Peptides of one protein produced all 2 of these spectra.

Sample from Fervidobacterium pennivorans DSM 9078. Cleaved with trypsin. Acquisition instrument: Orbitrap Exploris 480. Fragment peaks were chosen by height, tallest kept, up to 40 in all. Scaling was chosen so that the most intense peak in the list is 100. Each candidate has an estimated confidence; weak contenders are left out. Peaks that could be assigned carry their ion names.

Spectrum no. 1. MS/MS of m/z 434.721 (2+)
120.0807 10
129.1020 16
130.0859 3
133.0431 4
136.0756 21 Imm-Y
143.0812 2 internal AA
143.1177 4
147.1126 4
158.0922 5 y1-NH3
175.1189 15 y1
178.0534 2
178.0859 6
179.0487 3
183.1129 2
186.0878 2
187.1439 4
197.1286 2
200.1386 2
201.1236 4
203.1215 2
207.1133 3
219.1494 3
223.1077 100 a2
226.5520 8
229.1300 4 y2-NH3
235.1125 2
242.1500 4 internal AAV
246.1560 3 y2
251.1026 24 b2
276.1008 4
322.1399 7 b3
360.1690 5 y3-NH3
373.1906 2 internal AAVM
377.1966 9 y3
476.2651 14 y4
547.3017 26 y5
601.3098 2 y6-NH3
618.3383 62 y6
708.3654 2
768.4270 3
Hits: {"SYAAVMAR": "99%"}

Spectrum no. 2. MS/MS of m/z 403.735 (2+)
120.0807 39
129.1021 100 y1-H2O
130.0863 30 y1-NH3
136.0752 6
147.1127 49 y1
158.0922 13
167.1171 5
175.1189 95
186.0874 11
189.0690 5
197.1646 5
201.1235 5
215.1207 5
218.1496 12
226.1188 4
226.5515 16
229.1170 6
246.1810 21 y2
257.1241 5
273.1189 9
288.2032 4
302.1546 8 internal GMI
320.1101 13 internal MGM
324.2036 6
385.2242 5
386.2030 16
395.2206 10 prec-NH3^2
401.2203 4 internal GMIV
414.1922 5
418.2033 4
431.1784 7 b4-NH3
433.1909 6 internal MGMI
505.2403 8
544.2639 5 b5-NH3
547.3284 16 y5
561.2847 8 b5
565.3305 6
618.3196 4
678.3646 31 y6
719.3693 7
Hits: {"KMGMIVK": "99%"}

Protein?
Cysteine synthase (Ferpe_1992, H9UEU7).

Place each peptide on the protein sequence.
SYAAVMAR (6-13), KMGMIVK (387-393).

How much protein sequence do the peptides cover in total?
15 of 473 residues, which is 3%.